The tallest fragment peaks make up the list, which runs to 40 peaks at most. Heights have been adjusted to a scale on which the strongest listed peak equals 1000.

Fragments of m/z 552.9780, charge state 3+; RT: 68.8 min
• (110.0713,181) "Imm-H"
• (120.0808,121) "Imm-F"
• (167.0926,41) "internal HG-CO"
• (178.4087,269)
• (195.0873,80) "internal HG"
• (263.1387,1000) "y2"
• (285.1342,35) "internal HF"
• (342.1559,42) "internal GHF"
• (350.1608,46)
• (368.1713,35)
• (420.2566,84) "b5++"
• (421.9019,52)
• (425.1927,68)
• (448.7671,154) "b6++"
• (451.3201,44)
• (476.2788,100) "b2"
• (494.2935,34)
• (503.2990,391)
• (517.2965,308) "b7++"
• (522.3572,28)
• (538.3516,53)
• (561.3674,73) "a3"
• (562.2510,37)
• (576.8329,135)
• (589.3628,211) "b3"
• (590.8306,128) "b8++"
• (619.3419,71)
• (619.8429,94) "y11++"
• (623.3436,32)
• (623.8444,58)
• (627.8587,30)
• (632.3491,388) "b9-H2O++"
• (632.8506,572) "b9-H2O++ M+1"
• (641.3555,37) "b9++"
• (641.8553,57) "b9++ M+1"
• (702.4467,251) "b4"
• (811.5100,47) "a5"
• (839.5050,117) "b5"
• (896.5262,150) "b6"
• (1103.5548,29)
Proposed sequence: (+304.21)-NGLLHGHFTLPF
Est. probability: 99%
Formula: C73[13C]7H118N18[15N]2O18
Calculated mass: 1655.9109 Da
Intensity explained: 75%
Bonds covered: 10 of 11
Protein: Elongator complex protein 1 (ELP1, O95163)
Neutral mass: 1655.912 Da
Specificity: one end was not made by the enzyme
Order not fixed by the main ion series: P11-F12

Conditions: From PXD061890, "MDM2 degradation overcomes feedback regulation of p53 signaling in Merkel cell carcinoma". The sample under study is from Homo sapiens. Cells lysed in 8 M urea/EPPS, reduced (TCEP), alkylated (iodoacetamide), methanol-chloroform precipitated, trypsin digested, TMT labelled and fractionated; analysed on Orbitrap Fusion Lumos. The sample was digested using trypsin. MS2 spectra: HCD, acquired on Orbitrap Fusion Lumos.